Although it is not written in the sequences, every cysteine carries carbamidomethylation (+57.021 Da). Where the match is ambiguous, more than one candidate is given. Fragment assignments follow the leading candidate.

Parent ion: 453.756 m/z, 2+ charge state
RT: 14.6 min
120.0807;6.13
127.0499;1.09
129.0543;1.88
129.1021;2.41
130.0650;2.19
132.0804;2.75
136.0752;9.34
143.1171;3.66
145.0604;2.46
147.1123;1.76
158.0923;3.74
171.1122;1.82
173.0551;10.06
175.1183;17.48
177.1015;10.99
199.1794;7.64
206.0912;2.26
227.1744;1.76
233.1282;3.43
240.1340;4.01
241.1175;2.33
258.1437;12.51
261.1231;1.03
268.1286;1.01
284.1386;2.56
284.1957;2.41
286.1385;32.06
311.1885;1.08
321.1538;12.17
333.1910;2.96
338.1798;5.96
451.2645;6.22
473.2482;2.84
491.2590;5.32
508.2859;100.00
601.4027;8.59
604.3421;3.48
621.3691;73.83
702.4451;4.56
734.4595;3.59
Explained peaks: 508.2859 y4 | 621.3691 y5 | 286.1385 b3 | 175.1183 y1 | 258.1437 a3 | 321.1538 y2-NH3 | 173.0551 b2 | 136.0752 imm. Y | 199.1794 internal-LI-CO | 451.2645 y3 | 338.1798 y2 | 491.2590 y4-NH3 | 158.0923 y1-NH3 | 143.1171 internal-GL-CO | 734.4595 y6 | 604.3421 y5-NH3 | 145.0604 a2 | 284.1957 internal-GLI | 171.1122 internal-GL | 227.1744 internal-LI | 311.1885 y5^2+ | 268.1286 b3-H2O
Possible identities:
- DGLIGLYR (confidence 0.99)
PTMs: none | Formula: C41H67N11O12 | Theoretical neutral mass: 905.4971 Da | Bond coverage: 6 of 7 | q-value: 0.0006 | From protein: Mitochondrial substrate carrier family protein ancA (ancA, O97470) | Protein positions: 170-177 | Protein's organism: Dictyostelium discoideum | Residues whose order the peaks leave open: D1-G2

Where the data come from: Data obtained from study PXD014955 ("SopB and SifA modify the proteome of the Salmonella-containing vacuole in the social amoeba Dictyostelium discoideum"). The study's record names Dictyostelium discoideum and Salmonella enterica subsp. enterica serovar Typhimurium str. 14028S. Sample details: fraction: gel slice 2. The enzyme used for digestion was trypsin. These are HCD spectra acquired on Q Exactive.